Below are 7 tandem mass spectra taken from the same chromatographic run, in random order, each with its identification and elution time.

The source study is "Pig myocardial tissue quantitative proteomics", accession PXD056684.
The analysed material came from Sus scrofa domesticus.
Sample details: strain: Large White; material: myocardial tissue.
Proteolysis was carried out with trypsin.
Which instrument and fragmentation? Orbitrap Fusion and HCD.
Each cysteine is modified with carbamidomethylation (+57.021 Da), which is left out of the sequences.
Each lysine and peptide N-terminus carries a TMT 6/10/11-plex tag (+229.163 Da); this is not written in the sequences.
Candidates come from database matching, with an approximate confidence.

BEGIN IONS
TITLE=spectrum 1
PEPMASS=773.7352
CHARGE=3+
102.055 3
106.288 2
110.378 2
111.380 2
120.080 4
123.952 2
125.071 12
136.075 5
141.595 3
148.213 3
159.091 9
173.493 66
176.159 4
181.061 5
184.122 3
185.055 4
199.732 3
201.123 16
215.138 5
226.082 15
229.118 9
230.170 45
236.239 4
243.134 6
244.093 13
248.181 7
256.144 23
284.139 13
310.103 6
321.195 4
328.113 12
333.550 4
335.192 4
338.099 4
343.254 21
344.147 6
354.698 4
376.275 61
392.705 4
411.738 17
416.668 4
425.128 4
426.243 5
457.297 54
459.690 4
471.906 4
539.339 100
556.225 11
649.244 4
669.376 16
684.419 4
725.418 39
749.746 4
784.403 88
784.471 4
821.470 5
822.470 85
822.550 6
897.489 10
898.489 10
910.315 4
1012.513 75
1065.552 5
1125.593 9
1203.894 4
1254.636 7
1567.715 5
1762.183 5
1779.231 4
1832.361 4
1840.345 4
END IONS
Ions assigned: 102.055 -> E immonium, 136.075 -> Y immonium, 159.091 -> W immonium, 201.123 -> internal DI-CO, 215.138 -> internal LE-CO, 226.082 -> internal EN-H2O, 229.118 -> internal DI, 230.170 -> whole tag, 243.134 -> internal LE, 244.093 -> internal EN, 256.144 -> internal PW-CO, 284.139 -> internal PW, 328.113 -> internal PDD, 343.254 -> b(1), 344.147 -> internal DDI, 354.698 -> y(3)-NH3²⁺, 376.275 -> y(1), 411.738 -> y(4)²⁺, 457.297 -> b(2), 539.339 -> y(2), 556.225 -> internal PDDID, 669.376 -> b(4), 725.418 -> y(3), 784.403 -> b(5), 822.470 -> y(4), 897.489 -> b(6), 898.489 -> b(6) 13C, 1012.513 -> b(7), 1065.552 -> y(6), 1125.593 -> b(8), 1254.636 -> b(9)
Likeliest peptide: INPDDIDLENEPWYK (prob. 99%)
RT: 197.3 min

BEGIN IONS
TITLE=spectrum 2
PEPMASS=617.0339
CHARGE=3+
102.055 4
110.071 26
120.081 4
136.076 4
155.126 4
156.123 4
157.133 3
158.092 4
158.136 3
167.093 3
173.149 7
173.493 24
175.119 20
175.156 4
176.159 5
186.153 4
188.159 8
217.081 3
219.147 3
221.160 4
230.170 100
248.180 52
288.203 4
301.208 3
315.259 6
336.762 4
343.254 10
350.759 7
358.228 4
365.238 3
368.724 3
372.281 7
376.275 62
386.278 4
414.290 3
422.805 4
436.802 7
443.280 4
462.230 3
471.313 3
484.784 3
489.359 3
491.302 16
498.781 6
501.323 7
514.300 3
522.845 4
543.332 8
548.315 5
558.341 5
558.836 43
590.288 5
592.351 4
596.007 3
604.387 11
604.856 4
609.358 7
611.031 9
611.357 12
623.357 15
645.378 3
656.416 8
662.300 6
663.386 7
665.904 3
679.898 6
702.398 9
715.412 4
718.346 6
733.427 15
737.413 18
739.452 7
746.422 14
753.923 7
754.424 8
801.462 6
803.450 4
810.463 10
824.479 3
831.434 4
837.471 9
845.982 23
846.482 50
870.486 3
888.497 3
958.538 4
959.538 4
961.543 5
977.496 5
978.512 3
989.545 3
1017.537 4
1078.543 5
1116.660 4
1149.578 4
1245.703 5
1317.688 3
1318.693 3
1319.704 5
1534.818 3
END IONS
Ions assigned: 102.055 -> E immonium, 230.170 -> whole tag, 315.259 -> a(1), 343.254 -> b(1), 350.759 -> b(2)²⁺, 376.275 -> y(1), 386.278 -> b(3)²⁺, 436.802 -> b(4)²⁺, 491.302 -> y(2), 501.323 -> b(5)²⁺, 558.836 -> b(6)²⁺, 604.387 -> y(3), 611.031 -> parent-H2O³⁺, 611.357 -> parent-NH3³⁺, 623.357 -> b(7)²⁺, 679.898 -> b(8)²⁺, 715.412 -> y(4)-H2O, 733.427 -> y(4), 737.413 -> b(9)²⁺, 753.923 -> y(9)²⁺, 754.424 -> y(9)²⁺ 13C, 831.434 -> y(5)-NH3, 977.496 -> y(6), 1078.543 -> y(7), 1116.660 -> b(6), 1149.578 -> y(8), 1245.703 -> b(7)
Likeliest peptide: LKATEDELDK (prob. 99%)
RT: 66.5 min

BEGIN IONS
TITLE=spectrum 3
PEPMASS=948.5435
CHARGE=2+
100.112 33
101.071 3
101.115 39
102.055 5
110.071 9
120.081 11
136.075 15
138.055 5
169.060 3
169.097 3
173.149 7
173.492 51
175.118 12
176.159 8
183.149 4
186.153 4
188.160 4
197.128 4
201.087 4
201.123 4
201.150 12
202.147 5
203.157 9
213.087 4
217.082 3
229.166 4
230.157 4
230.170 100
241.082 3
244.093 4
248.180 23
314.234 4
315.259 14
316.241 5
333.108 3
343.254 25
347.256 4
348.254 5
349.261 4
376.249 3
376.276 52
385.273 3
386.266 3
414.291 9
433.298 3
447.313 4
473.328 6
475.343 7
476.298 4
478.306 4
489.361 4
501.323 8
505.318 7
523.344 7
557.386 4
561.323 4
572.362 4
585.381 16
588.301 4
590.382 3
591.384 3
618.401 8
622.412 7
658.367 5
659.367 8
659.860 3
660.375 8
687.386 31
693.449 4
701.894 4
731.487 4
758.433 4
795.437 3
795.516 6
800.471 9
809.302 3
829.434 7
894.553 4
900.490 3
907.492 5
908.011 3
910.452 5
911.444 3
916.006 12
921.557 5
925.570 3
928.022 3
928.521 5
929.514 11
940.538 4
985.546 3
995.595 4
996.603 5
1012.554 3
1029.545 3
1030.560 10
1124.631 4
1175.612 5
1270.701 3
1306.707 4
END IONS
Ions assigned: 102.055 -> E immonium, 136.075 -> Y immonium, 230.170 -> whole tag, 315.259 -> a(1), 343.254 -> b(1), 376.276 -> y(1), 414.291 -> b(2), 473.328 -> a(3), 501.323 -> b(3), 505.318 -> y(2), 572.362 -> b(4), 618.401 -> y(3), 687.386 -> b(5), 731.487 -> y(4), 800.471 -> b(6), 894.553 -> y(5), 1306.707 -> y(9)-H2O
Likeliest peptide: LASADIDSYLLEK (prob. 99%)
RT: 204.5 min

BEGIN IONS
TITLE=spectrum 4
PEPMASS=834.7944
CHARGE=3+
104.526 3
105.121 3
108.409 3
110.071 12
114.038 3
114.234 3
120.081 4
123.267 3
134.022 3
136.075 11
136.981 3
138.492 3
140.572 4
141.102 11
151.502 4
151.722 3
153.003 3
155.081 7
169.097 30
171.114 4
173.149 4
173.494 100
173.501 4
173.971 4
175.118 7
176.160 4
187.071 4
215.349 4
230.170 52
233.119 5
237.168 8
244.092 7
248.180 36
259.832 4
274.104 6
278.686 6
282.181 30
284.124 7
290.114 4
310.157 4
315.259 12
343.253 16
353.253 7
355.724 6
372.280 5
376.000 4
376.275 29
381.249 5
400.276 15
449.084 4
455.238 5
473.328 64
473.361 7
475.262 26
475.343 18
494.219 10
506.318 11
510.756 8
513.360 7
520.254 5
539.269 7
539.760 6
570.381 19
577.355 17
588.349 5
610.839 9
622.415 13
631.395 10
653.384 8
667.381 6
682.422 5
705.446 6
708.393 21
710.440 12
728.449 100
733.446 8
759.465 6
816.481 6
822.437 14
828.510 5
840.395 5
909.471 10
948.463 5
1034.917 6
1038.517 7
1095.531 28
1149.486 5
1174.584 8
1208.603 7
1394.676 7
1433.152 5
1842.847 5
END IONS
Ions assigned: 136.075 -> Y immonium, 230.170 -> whole tag, 237.168 -> y(2)²⁺, 274.104 -> internal SEG, 278.686 -> y(3)-H2O²⁺, 282.181 -> internal PAL, 284.124 -> internal GEP, 315.259 -> a(1), 343.253 -> b(1), 355.724 -> y(5)-H2O²⁺, 376.275 -> y(1), 381.249 -> internal PALV, 473.328 -> y(2), 506.318 -> b(2), 577.355 -> b(3), 631.395 -> y(4), 708.393 -> b(4), 710.440 -> y(5)-H2O, 728.449 -> y(5), 822.437 -> b(5), 909.471 -> b(6), 1038.517 -> b(7), 1095.531 -> b(8), 1208.603 -> b(9), 1394.676 -> b(11)
Likeliest peptide: IYAMNSEGIGEPALVPGTPK (prob. 99%)
RT: 177.8 min

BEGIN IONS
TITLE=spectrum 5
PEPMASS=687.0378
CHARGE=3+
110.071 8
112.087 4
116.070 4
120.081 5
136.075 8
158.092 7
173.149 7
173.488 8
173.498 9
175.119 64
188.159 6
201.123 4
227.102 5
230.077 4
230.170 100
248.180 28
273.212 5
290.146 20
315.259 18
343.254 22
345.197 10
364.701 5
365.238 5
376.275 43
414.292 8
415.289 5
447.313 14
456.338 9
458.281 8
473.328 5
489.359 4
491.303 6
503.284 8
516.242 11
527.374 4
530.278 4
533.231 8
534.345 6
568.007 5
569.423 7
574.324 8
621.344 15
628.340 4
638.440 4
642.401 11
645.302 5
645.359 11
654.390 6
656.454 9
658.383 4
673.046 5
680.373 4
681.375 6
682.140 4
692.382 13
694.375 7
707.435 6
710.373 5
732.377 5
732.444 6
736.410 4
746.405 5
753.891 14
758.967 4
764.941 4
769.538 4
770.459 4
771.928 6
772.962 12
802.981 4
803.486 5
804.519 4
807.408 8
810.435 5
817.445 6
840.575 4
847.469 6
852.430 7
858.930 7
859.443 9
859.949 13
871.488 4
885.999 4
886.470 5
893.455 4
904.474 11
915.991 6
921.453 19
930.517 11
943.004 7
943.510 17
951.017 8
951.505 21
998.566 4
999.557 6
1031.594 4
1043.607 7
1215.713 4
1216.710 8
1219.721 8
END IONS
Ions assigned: 112.087 -> R-NH3 immonium, 158.092 -> y(1)-NH3, 175.119 -> y(1), 230.170 -> whole tag, 290.146 -> y(2), 315.259 -> a(1), 343.254 -> b(1), 456.338 -> b(2), 533.231 -> y(5), 569.423 -> b(3), 638.440 -> b(4)-H2O, 656.454 -> b(4), 769.538 -> b(5), 840.575 -> b(6), 858.930 -> y(16)²⁺, 943.004 -> b(16)²⁺
Likeliest peptide: ILISLATGNREEGGEDR (prob. 99%)
RT: 105.5 min

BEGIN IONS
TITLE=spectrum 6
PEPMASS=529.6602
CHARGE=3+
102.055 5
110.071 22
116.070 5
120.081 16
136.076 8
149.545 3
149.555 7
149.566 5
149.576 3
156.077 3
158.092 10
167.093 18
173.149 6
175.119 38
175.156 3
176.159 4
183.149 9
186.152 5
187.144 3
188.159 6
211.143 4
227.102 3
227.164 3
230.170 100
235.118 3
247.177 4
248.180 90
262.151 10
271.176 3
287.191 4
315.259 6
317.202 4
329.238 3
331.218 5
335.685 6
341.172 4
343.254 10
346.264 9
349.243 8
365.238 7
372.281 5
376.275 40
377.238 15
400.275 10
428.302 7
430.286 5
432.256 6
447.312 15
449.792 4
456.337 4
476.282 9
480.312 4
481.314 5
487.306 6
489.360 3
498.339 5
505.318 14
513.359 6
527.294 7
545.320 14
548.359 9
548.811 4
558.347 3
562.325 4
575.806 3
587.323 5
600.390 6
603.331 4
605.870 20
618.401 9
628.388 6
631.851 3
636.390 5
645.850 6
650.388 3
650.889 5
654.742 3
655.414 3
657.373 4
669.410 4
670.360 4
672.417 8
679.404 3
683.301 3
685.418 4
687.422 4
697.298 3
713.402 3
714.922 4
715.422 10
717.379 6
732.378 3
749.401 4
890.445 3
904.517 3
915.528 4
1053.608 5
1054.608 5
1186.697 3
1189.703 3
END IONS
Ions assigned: 102.055 -> E immonium, 120.081 -> F immonium, 158.092 -> y(1)-NH3, 175.119 -> y(1), 230.170 -> whole tag, 271.176 -> y(2)-NH3, 349.243 -> a(1), 377.238 -> b(1), 428.302 -> y(5)²⁺, 481.314 -> y(4)-NH3, 498.339 -> y(4), 545.320 -> b(5)²⁺, 603.331 -> b(3), 605.870 -> y(8)²⁺, 650.388 -> b(7)²⁺, 650.889 -> b(7)²⁺ 13C, 732.378 -> b(4)
Likeliest peptide: FPEEKPLLR (prob. 99%)
RT: 85.5 min

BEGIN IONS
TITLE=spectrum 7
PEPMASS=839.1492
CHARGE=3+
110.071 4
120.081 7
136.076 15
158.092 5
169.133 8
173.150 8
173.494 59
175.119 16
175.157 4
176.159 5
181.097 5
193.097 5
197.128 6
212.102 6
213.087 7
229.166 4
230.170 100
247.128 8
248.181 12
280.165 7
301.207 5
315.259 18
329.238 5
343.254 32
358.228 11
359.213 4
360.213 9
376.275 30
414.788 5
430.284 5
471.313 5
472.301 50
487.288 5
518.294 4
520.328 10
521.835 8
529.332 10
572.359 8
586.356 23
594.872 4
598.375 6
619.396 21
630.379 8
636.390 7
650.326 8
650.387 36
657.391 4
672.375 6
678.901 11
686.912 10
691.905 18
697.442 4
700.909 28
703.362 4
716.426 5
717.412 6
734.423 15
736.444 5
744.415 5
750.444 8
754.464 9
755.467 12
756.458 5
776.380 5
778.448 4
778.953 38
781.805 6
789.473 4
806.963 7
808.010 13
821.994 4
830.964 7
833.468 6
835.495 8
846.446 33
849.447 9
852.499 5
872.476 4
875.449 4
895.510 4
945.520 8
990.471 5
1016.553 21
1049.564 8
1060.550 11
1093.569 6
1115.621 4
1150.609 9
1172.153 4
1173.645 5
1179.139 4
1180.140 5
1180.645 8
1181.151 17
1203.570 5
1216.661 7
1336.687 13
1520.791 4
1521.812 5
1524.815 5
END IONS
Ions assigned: 158.092 -> y(1)-NH3, 175.119 -> y(1), 230.170 -> whole tag, 358.228 -> b(1), 414.788 -> b(3)²⁺, 471.313 -> b(2), 472.301 -> b(4)²⁺, 521.835 -> b(5)²⁺, 572.359 -> internal KDV, 586.356 -> b(6)²⁺, 650.326 -> y(5), 650.387 -> b(7)²⁺, 691.905 -> b(8)-H2O²⁺, 700.909 -> b(8)²⁺, 750.444 -> b(9)²⁺, 778.953 -> b(10)²⁺, 833.468 -> parent-NH3³⁺, 835.495 -> b(11)²⁺, 846.446 -> y(7), 1016.553 -> y(9), 1115.621 -> y(10), 1216.661 -> y(11)
Likeliest peptide: QLKDVEQTVGLPVTLTCR (prob. 99%)
Likely also present: IWTSIDDVGSK, 2+, precursor 839.97. Ions: 376.275 -> y(1), 520.328 -> y(3), 529.332 -> b(2), 619.396 -> y(4), 630.379 -> b(3), 717.412 -> b(4), 734.423 -> y(5), 849.447 -> y(6), 945.520 -> b(6), 1049.564 -> y(8), 1060.550 -> b(7), 1150.609 -> y(9), 1336.687 -> y(10)
RT: 149.6 min